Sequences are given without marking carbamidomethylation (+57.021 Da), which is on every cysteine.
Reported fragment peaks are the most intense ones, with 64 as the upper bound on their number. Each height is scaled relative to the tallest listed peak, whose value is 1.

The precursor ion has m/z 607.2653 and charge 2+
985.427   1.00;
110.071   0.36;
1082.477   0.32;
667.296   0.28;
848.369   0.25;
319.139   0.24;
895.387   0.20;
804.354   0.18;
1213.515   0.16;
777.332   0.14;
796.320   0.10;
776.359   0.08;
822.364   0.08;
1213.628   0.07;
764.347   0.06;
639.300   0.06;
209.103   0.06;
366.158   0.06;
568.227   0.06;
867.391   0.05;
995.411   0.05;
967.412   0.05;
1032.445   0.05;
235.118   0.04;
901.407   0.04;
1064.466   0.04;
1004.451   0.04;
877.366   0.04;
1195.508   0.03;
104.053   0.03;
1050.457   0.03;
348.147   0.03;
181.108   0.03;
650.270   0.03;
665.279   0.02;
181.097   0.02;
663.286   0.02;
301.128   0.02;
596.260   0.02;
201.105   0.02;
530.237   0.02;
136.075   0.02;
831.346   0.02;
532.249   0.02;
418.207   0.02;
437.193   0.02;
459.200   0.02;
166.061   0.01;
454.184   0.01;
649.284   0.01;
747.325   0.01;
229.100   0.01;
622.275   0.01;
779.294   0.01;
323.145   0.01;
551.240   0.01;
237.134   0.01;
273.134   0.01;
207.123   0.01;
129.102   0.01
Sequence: MPHANMNVHY (99%)
Formula: C52H76N16O14S2 | Theoretical neutral mass: 1212.5168 Da | Error: -0.6 ppm | Explained intensity: 72% | Cleavages seen: 9 of 9 | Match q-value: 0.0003 | From protein: MSL complex subunit 3 (MSL3, Q8N5Y2) | Neutral mass: 1212.516 Da
Fragment annotation: 104.053 [imm M], 110.071 [imm H], 136.075 [imm Y], 181.108 [int(HA-CO)], 201.105 [a2], 207.123 [int(PH-CO)], 209.103 [int(HA)], 229.100 [b2], 235.118 [int(PH)], 237.134 [int(VH)], 301.128 [y2-H2O], 319.139 [y2], 323.145 [int(HAN)], 348.147 [b3-H2O], 366.158 [b3], 418.207 [y3], 437.193 [b4], 454.184 [int(HANM)], 459.200 [int(NMNV)], 532.249 [y4], 551.240 [b5], 663.286 [y5], 665.279 [int(PHANMN)], 777.332 [y6], 779.294 [b7-NH3], 796.320 [b7], 831.346 [y7-NH3], 848.369 [y7], 867.391 [a8], 895.387 [b8], 985.427 [y8], 1004.451 [a9], 1032.445 [b9], 1082.477 [y9], 1213.515 [p]

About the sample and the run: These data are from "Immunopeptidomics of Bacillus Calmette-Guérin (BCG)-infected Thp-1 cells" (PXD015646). Experimental condition: organism: Homo sapiens infected with Mycobacterium bovis BCG; strain: THP-1; material: macrophage-like cells (PMA-differentiated); treatment: infection with BCG-GFP; extract: HLA class I-bound peptides (W6/32 immunoprecipitation); fraction: pooled odd HPLC fractions. The peptides were not produced by a protease digestion step. What were the spectra measured on? Orbitrap Fusion Lumos.